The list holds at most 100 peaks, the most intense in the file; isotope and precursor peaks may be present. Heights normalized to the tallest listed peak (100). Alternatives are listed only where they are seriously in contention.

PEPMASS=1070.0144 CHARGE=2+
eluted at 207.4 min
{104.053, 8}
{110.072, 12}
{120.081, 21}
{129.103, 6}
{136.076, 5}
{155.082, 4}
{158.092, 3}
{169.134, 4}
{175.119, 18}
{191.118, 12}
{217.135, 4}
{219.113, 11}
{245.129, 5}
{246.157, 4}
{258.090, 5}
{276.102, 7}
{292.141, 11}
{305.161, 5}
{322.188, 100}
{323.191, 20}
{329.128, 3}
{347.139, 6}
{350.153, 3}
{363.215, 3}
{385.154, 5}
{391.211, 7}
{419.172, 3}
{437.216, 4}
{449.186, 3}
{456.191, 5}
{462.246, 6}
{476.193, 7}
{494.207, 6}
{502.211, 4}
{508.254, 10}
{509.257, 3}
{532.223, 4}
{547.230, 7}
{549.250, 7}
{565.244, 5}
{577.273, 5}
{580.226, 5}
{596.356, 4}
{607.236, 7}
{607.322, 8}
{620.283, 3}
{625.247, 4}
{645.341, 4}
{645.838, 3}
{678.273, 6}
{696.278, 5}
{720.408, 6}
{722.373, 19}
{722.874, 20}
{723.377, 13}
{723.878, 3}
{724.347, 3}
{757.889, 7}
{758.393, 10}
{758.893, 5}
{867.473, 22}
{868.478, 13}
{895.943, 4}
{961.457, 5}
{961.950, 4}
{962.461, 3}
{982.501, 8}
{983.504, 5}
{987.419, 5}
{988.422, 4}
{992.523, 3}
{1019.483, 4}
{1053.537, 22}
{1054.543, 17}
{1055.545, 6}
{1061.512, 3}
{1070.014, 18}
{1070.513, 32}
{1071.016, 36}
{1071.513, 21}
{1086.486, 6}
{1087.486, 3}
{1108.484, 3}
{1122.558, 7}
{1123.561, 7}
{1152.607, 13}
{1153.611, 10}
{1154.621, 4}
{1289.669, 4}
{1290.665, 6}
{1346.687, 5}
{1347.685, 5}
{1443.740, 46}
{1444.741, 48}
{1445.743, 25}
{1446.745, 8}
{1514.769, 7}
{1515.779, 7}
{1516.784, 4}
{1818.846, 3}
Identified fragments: y1 = 175.119 | y2 = 322.188 | y3 = 437.216 | y4 = 508.254 | y5 = 607.322 | y6 = 720.408 | y7 = 867.473 | y8 = 982.501 | y9 = 1053.537 | y10 = 1152.607 | y11 = 1289.669 | y11++ = 645.341 | y12 = 1346.687 | y13 = 1443.740 | y13++ = 722.373 | y14 = 1514.769 | y14++ = 757.889 | b2 = 219.113 | b3 = 350.153 | b5 = 494.207 | b6 = 625.247 | b10 = 987.419 | b11 = 1086.486 | y1-NH3 = 158.092 | y2-NH3 = 305.161 | b5-H2O = 476.193 | b6-H2O = 607.236 | b7-H2O = 678.273 | a2 = 191.118 | precursor++ = 1070.014 | PG internal = 155.082 | MGS-H2O internal = 258.090 | MGS internal = 276.102 | PGH internal = 292.141 | GSMA internal = 347.139 | PGHV internal = 391.211 | PGHVA internal = 462.246 | PGHVAD internal = 577.273 | imm M = 104.053 | imm H = 110.072 | imm F = 120.081 | y2 isotope = 323.191 | y4 isotope = 509.257 | y11++ isotope = 645.838 | y13++ isotope = 722.874 | y13++ 2nd isotope = 723.377 | y13++ 3rd isotope = 723.878 | y14++ isotope = 758.393 | y14++ 2nd isotope = 758.893 | y7 isotope = 868.478 | y8 isotope = 983.504 | b10 isotope = 988.422 | y9 isotope = 1054.543 | y9 2nd isotope = 1055.545 | precursor++ isotope = 1070.513 | precursor++ 2nd isotope = 1071.016 | precursor++ 3rd isotope = 1071.513 | b11 isotope = 1087.486 | y10 isotope = 1153.611 | y10 2nd isotope = 1154.621 | y11 isotope = 1290.665 | y12 isotope = 1347.685 | y13 isotope = 1444.741 | y13 2nd isotope = 1445.743 | y13 3rd isotope = 1446.745 | y14 isotope = 1515.779 | y14 2nd isotope = 1516.784
Candidates, best first:
1. AFMGSMAPGHVADFLVADFR	0.99
Modified residues: none
Calculated monoisotopic mass: 2138.0078 Da
Error: +3.0 ppm
Precursor neutral mass: 2138.014 Da

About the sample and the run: Origin (species): Homo sapiens. The sample: method: Q Exactive, LC-MS/MS. Tandem mass spectra were obtained by HCD.